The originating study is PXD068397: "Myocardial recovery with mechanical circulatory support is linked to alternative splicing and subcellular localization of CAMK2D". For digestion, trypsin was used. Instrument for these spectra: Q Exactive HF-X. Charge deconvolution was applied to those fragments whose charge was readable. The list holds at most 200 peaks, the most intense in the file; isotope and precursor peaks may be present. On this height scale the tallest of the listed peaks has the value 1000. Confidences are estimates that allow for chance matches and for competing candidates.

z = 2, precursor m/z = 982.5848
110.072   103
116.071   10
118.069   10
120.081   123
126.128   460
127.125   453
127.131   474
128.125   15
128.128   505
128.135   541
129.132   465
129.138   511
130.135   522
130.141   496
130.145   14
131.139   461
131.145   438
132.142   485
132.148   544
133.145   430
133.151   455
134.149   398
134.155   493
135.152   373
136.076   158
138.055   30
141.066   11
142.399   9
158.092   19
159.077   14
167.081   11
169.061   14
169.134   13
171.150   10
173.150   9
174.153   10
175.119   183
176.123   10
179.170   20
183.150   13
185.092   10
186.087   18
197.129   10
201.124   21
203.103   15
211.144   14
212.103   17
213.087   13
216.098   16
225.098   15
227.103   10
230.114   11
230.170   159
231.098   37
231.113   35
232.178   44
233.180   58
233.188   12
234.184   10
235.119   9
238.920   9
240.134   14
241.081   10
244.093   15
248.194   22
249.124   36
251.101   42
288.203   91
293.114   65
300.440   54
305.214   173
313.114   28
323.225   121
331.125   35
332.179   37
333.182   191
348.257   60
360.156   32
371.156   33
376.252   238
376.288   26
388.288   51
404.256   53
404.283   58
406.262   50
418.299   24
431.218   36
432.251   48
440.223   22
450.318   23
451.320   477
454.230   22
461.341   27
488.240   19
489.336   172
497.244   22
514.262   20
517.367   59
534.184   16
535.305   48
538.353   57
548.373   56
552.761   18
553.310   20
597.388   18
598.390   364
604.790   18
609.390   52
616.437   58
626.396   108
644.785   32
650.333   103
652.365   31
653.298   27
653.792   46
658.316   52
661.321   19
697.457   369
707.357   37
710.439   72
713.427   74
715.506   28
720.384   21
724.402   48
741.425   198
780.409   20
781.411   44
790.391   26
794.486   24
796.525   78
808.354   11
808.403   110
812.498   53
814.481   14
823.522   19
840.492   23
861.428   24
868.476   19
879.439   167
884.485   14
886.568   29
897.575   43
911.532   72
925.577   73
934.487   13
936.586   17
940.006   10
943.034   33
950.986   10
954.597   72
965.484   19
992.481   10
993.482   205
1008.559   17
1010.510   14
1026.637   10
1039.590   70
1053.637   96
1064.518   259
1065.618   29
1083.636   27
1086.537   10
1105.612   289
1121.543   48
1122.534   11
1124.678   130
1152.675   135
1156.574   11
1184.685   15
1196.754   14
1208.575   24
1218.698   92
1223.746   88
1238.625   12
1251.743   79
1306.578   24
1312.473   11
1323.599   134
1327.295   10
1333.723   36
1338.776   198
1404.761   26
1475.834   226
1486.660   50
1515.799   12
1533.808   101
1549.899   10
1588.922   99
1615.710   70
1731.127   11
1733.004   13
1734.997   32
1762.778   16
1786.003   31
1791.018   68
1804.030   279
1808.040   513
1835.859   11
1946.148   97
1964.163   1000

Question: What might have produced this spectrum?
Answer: [TMTpro]-ALHSVLQAVPLNELR
Estimated probability: 0.99
Runners-up: n/a

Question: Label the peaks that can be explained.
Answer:
1964.163 parent
132.148 tag reporter
128.135 tag reporter
130.135 tag reporter
129.138 tag reporter
128.128 tag reporter
130.141 tag reporter
134.155 tag reporter
132.142 tag reporter
127.131 tag reporter
129.132 tag reporter
131.139 tag reporter
126.128 tag reporter
133.151 tag reporter
127.125 tag reporter
131.145 tag reporter
133.145 tag reporter
134.149 tag reporter
135.152 tag reporter
376.252 b1
1475.834 y13
1338.776 y12
741.425 y6
175.119 y1
305.214 whole tag
489.336 b2
1152.675 y10
1124.678 b8
626.396 b3
110.072 immonium H
1588.922 y14
1053.637 b7
288.203 y2
1223.746 b9
1251.743 y11
713.427 b4
925.577 b6
911.532 y8
1039.590 y9
348.257 a1
812.498 b5
724.402 y6-NH3
461.341 a2
794.486 b5-H2O
840.492 y7
454.230 internal-PLNE
514.262 y4-NH3
158.092 y1-NH3
128.125 tag reporter
130.145 tag reporter
176.123 y1 isotope

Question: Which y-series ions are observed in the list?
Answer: y1, y2, y6, y7, y8, y9, y10, y11, y12, y13 and y14.